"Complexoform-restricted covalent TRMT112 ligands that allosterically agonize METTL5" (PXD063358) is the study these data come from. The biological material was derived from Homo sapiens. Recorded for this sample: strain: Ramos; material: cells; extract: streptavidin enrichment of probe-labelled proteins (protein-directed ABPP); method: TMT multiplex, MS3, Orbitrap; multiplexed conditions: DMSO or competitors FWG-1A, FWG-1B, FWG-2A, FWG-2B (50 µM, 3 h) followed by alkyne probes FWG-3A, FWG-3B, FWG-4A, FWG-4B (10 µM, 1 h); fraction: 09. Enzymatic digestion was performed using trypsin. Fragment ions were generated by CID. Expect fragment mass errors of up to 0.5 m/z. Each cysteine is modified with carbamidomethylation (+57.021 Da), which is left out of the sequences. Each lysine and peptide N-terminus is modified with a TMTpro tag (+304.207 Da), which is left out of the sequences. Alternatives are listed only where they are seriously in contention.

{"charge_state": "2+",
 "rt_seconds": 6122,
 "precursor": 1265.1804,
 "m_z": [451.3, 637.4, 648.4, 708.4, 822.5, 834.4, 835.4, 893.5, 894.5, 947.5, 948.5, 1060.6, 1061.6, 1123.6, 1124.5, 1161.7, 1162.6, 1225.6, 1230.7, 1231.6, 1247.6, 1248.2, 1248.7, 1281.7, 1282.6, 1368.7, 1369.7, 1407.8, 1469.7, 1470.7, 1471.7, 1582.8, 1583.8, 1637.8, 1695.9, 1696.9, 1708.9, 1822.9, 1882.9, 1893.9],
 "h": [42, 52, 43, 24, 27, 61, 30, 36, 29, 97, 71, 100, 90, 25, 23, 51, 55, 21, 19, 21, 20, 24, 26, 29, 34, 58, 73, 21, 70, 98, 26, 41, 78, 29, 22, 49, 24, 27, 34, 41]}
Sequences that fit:
#1 NTQWLLTSGTTEANAWK (prob. 0.99)
PTMs: only the fixed ones
Molecular formula: C101[13C]14H179N25[15N]4O34
Mass error: -2.3 ppm
Matched intensity: 54%
Source protein: Streptavidin (P22629)
Precursor neutral mass: 2528.346 Da
Termini: one end was not made by the enzyme
Order not shown by the fragments: N1-Q3, G9-T10, T11-E12
Fragment matches: y1 451.3; y2 637.4; b3 648.4; y3 708.4; y4 822.5; b4 834.4; b4 13C 835.4; y5 893.5; b5 947.5; b5 13C 948.5; b6 1060.6; y7 1123.6; b7 1161.7; b8-H2O 1230.7; b8-NH3 1231.6; b8 1248.7; y9 1281.7; y10 1368.7; y11 1469.7; y12 1582.8; y13 1695.9